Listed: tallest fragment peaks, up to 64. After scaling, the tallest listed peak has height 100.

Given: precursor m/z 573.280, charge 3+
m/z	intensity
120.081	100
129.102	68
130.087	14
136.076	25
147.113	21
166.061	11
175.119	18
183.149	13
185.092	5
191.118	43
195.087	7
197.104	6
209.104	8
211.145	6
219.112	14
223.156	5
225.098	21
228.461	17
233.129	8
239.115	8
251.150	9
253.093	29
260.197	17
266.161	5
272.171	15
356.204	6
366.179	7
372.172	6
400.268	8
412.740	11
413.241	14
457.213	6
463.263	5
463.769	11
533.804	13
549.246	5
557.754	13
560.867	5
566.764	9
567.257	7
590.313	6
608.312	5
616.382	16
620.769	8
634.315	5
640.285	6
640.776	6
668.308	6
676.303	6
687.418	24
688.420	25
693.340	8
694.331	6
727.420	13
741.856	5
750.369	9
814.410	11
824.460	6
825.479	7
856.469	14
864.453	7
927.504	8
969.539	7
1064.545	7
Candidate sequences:
1. AFNSYAHLSHSQDIK | secure
Modified residues: none
Elemental formula: C76H112N22O24
Calculated mass: 1716.8220 Da
Intensity explained: 41%
Observed mass: 1716.818 Da
Order not shown by the fragments: A1-F2, S4-A6, H7-L8, S9-H10, S11-D13
Identified fragments: 147.113 is y1 | 260.197 is y2 | 590.313 is y5 | 814.410 is y7 | 1064.545 is y9 | 693.340 is y12^2 | 750.369 is y13^2 | 219.112 is b2 | 129.102 is y1-18 | 130.087 is y1-17 | 741.856 is y13-17^2 | 191.118 is a2 | 120.081 is imm(F) | 136.076 is imm(Y)

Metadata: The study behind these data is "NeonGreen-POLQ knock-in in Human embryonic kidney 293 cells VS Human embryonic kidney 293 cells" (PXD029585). Sample source (organism): Homo sapiens. Experimental condition: strain: HEK-293T; material: nuclear extract; extract: mNeonGreen-Trap immunoprecipitation. Cleaved with trypsin. Run on Orbitrap Exploris 480, fragmented with HCD.